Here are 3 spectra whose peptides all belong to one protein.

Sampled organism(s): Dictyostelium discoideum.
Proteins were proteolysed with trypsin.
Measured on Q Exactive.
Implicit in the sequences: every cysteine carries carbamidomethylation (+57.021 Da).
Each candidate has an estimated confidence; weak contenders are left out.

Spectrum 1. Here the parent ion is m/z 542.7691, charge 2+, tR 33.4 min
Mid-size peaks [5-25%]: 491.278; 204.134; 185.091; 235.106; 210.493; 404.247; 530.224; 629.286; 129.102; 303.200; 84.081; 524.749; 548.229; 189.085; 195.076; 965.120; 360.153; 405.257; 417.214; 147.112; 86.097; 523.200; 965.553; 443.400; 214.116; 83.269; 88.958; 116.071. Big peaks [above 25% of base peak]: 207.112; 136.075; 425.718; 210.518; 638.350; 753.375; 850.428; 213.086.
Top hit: AYPDFSTVGK
Certainty: high, 99%
Matched peaks:
147.11 y1 +K
204.13 y2 +G
303.20 y3 +V
404.25 y4 +T
491.28 y5 +S
638.35 y6 +F
753.38 y7 +D
850.43 y8 +P
425.72 y8^2
235.11 b2 +AY
129.10 y1-18
207.11 a2
185.09 internal PD-28
189.09 internal ST
213.09 internal PD
360.15 internal PDF
548.23 internal PDFST
84.08 K-17 immonium
136.08 Y immonium

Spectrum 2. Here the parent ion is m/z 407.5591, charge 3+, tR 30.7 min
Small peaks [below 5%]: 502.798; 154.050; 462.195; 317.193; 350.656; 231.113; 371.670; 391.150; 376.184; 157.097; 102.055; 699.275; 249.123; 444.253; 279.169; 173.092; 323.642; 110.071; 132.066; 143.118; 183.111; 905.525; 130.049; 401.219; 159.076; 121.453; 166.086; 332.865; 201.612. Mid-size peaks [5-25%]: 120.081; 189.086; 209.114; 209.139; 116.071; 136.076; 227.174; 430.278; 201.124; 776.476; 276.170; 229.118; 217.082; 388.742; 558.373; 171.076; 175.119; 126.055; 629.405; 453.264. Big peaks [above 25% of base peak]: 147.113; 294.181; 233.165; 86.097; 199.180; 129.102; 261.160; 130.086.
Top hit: SEVEFAKLAAR
Certainty: high, 99%
Matched peaks:
175.12 y1 +R
317.19 y3 +AA
430.28 y4 +L
558.37 y5 +K
629.41 y6 +A
776.48 y7 +F
388.74 y7^2
905.53 y8 +E
453.26 y8^2
502.80 y9^2 +V
217.08 b2 +SE
444.25 y8-18^2
189.09 a2
376.18 internal VEF
86.10 L/I immonium
102.06 E immonium
120.08 F immonium

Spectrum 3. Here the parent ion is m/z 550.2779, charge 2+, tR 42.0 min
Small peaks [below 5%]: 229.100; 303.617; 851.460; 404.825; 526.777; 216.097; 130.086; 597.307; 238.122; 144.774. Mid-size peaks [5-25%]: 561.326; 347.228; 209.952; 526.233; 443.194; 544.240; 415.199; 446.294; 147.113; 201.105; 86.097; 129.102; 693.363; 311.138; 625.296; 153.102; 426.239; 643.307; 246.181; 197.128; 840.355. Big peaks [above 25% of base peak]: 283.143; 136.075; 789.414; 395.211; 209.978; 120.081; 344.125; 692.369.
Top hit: YFPMDVTVK
Certainty: high, 99%
Matched peaks:
147.11 y1 +K
246.18 y2 +V
347.23 y3 +T
446.29 y4 +V
561.33 y5 +D
692.37 y6 +M
789.41 y7 +P
395.21 y7^2
311.14 b2 +YF
129.10 y1-18
130.09 y1-17
283.14 a2
201.11 internal PM-28
229.10 internal PM
344.13 internal PMD
443.19 internal PMDV
544.24 internal PMDVT
643.31 internal PMDVTV
120.08 F immonium
136.08 Y immonium

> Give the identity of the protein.
Dipeptidyl aminopeptidase (DDB_G0275693, Q95UC5).

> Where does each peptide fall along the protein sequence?
YFPMDVTVK (226-234), SEVEFAKLAAR (440-450), AYPDFSTVGK (580-589).

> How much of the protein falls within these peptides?
Sequence coverage is 4% (30 of 700 residues).